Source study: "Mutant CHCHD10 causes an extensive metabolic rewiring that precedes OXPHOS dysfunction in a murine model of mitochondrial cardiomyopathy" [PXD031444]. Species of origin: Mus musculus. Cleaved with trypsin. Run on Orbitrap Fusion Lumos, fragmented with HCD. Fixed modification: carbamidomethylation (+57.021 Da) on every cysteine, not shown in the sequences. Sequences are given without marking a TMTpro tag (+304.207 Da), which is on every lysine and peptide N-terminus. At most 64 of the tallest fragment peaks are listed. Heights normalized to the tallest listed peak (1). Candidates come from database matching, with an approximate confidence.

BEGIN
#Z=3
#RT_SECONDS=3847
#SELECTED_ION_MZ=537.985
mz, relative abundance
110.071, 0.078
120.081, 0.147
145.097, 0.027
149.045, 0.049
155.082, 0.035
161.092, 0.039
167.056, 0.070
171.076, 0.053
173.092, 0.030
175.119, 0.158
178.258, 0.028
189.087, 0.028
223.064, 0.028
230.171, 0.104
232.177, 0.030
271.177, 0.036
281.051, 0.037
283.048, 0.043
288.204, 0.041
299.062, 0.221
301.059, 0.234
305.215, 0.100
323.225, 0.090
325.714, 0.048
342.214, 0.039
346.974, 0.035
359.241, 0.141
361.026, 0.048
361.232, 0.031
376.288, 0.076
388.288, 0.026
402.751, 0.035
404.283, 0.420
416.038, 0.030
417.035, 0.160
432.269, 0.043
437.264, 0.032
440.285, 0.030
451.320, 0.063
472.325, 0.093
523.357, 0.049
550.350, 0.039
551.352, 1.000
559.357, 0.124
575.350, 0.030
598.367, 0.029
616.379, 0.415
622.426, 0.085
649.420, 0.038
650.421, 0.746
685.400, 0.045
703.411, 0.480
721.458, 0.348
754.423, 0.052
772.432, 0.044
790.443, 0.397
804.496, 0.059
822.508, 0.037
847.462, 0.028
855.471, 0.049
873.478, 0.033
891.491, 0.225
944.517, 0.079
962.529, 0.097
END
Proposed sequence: VFVATSSGSIAIR
Chance of being right: 99%
Modified residues: only the fixed ones | Molecular formula: C66[13C]7H123N17[15N]2O21 | Monoisotopic mass: 1610.9316 Da | Bonds covered: 12 of 12 | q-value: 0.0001 | Source protein: SH3 domain-binding glutamic acid-rich protein (Sh3bgr, Q9WUZ7) | Location: 5-17 | Order not fixed by the main ion series: none
Interpreted peaks: 551.35 -> b2; 650.42 -> b3; 703.41 -> y7; 404.28 -> b1; 616.38 -> y6; 790.44 -> y8; 721.46 -> b4; 891.49 -> y9; 175.12 -> y1; 120.08 -> immonium F; 359.24 -> y3; 559.36 -> y5; 305.22 -> tag ion; 962.53 -> y10; 472.33 -> y4; 622.43 -> a3; 944.52 -> y10-H2O; 376.29 -> a1; 804.50 -> b5-H2O; 171.08 -> int. TS-H2O; 523.36 -> a2; 685.40 -> y7-H2O; 772.43 -> y8-H2O; 288.20 -> y2; 342.21 -> y3-NH3; 161.09 -> int. TS-CO; 822.51 -> b5; 271.18 -> y2-NH3; 155.08 -> int. AT-H2O; 873.48 -> y9-H2O; 173.09 -> int. AT; 598.37 -> y6-H2O; 189.09 -> int. TS; 145.10 -> int. AT-CO